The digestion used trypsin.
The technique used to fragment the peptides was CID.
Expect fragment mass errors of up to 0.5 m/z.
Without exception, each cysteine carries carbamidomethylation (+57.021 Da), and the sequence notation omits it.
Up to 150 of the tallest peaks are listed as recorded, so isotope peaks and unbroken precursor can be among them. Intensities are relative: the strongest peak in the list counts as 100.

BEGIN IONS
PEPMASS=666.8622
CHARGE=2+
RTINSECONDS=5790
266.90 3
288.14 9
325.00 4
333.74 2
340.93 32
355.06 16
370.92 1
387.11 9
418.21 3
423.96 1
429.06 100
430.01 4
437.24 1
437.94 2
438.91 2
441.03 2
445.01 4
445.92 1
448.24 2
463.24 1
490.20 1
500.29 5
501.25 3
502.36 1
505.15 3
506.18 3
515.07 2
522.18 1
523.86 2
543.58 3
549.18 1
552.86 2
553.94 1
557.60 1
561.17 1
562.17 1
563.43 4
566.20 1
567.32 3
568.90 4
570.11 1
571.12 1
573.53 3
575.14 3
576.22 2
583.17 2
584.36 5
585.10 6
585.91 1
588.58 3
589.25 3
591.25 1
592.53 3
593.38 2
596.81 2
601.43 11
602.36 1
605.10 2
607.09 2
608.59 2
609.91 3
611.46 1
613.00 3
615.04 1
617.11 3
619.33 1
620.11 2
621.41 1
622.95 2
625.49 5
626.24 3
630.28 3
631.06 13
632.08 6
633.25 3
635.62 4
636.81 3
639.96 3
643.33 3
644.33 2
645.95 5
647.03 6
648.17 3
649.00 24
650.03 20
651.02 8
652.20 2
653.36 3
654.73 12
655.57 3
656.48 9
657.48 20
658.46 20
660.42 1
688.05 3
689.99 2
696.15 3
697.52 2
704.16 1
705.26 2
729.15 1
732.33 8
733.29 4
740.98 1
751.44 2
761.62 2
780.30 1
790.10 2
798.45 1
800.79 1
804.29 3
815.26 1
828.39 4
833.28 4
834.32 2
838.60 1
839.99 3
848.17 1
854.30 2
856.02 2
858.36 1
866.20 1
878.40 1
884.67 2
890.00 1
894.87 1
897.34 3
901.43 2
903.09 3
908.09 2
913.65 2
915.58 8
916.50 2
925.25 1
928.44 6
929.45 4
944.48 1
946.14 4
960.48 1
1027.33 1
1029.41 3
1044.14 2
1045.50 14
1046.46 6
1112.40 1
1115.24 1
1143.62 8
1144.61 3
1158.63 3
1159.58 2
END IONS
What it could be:
#1 [Acetyl]-M[Oxidation]DLSNLTLVLR (prob. 99%)
Chemical formula: C57H101N15O19S | Calculated mass: 1331.7119 Da | Precursor error: -1.5 ppm | Bond coverage: 8 of 10 | Neutral mass: 1331.710 Da
Assigned peaks:
y2 288.14
y3 387.11
b3 418.21
y4 500.29
b4 505.15
y5-NH3 584.36
y5 601.43
y5 isotope 602.36
b6 732.33
b6 isotope 733.29
b7 833.28
b7 isotope 834.32
y8 915.58
y8 isotope 916.50
b8-H2O 928.44
b9 1045.50
b9 isotope 1046.46
y10 1143.62
y10 isotope 1144.61
b10 1158.63
b10 isotope 1159.58